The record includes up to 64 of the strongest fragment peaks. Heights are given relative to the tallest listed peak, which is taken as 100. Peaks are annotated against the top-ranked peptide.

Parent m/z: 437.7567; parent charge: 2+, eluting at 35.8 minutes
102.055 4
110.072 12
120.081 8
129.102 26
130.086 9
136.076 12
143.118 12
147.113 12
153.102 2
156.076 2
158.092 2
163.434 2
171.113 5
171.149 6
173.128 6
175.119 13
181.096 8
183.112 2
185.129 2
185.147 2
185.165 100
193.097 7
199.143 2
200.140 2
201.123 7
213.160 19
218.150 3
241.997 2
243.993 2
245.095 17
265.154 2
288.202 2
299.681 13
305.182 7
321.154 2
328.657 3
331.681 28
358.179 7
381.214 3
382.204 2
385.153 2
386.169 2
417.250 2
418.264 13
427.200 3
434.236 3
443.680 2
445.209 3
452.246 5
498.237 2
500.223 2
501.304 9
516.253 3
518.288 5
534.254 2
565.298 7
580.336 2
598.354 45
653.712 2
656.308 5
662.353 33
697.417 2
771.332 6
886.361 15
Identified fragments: {"y1": 147.113, "y2": 218.150, "y3": 305.182, "y4": 418.264, "y5": 565.298, "y6": 662.353, "y6^2": 331.681, "y7^2": 381.214, "b2": 213.160, "y1-H2O": 129.102, "y1-NH3": 130.086, "y2-H2O": 200.140, "y2-NH3": 201.123, "y5-CH4SO": 501.304, "y6-CH4SO": 598.354, "y6-CH4SO^2": 299.681, "a2": 185.165, "PM[Oxidation] internal": 245.095, "PM[Oxidation]L internal": 358.179, "PM[Oxidation]LS internal": 445.209}
Matches:
* LVPM[Oxidation]LSAK, 0.99
Theoretical neutral mass: 873.4994 Da
Error: -0.6 ppm
Share of listed intensity explained: 66%
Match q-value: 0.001
Observed mass: 873.499 Da

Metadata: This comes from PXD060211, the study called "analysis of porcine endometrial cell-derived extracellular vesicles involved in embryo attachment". Organism(s): Sus scrofa domesticus. Experimental condition: strain: primary endometrial cells; material: extracellular vesicles from cell culture medium; medium: DMEM without fetal bovine serum. Digestion protease: trypsin. The instrument in this experiment was Q Exactive.